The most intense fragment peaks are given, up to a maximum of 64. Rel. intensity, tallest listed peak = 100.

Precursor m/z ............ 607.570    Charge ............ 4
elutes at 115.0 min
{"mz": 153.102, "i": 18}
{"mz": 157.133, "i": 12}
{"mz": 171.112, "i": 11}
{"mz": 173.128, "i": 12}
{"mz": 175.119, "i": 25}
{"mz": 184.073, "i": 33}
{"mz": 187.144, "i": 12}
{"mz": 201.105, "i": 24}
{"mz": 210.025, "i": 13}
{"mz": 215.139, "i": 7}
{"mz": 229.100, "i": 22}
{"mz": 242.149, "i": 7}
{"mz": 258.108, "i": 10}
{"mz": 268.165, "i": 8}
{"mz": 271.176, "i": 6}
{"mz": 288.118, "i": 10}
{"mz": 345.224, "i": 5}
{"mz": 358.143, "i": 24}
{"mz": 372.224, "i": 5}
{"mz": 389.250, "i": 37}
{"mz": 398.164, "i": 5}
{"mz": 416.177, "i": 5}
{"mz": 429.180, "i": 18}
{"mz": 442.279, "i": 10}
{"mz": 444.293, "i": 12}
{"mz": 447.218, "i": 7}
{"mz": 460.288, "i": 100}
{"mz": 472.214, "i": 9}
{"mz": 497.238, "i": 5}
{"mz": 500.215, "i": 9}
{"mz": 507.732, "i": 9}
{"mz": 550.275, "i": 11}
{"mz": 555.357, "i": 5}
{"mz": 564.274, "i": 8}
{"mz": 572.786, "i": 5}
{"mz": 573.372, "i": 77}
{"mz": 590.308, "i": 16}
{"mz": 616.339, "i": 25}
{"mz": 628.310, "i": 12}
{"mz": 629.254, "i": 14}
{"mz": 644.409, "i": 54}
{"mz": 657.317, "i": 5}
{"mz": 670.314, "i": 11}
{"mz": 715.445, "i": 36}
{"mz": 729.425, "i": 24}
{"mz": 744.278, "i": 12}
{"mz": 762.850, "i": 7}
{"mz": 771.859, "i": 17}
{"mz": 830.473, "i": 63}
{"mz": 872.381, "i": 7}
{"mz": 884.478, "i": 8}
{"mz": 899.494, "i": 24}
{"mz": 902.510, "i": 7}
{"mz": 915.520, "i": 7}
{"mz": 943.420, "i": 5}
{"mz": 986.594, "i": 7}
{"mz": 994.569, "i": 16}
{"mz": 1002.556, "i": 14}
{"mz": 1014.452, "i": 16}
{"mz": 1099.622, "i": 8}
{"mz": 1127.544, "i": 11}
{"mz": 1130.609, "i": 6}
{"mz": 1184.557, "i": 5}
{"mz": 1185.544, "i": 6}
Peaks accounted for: b2-H2O 153.102; b2 171.112; y1 175.119; internal TL-CO 187.144; internal PM-CO 201.105; internal TL 215.139; internal PM 229.100; internal IQ 242.149; internal ADA 258.108; b3 268.165; y2-NH3 271.176; internal TAD 288.118; internal PME 358.143; y3-NH3 372.224; y3 389.250; internal QTAD 416.177; internal PMEA 429.180; y4-H2O 442.279; y4 460.288; internal PMEAA 500.215; y5-H2O 555.357; y5 573.372; y6 644.409; y7 715.445; y8 830.473; y9-NH3 884.478; y10 1002.556; y11 1130.609; b12 1184.557
Interpretation: GLPMEAAEDKAAIQTADAALATLR (very strong)
Calculated mass: 2426.2475 Da; Intensity explained: 61%; From protein: Apolipoprotein B-100 (LOC106571178, A0A1S3M854); Taxon: Salmo salar; Measured neutral mass: 2426.251 Da; Order not shown by the fragments: G1-L2, M4-A12, T15-A16, T22-L23

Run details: Material from Salmo salar was analysed. Sample conditions: material: blood plasma. The protease here was trypsin. Spectra from Q Exactive.